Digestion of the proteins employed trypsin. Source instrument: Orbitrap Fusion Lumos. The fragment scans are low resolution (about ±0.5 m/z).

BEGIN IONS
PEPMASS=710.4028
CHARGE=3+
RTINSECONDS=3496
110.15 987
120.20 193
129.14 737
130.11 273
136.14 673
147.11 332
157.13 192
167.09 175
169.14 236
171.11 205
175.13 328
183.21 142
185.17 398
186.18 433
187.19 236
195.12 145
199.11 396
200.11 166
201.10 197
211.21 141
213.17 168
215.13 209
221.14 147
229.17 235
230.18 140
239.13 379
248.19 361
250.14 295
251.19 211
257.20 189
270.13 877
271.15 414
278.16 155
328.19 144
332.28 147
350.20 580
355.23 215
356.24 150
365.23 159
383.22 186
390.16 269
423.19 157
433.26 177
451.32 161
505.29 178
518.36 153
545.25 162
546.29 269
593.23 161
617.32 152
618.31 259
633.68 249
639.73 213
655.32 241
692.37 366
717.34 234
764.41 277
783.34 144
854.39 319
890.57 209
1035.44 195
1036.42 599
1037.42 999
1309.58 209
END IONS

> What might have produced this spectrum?
VLHTLAGKPMVQHVIDAATK, secure

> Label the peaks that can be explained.
y1 at 147.11, y2 at 248.19, y4 at 390.16, y5 at 505.29, y6 at 618.31, y7 at 717.34, y8 at 854.39, y12 at 1309.58, y12++ at 655.32, y15++ at 783.34, y17++ at 890.57, y18+++ at 639.73, b2 at 213.17, b3 at 350.20, b4 at 451.32, b7 at 692.37, b11+++ at 383.22, y1-H2O at 129.14, b2-H2O at 195.12, b4-H2O at 433.26, b5-H2O at 546.29, b6-H2O at 617.32, a2 at 185.17, a4 at 423.19, imm(H) at 110.15

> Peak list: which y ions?
y1, y2, y4, y5, y6, y7, y8, y12, y15, y17 and y18.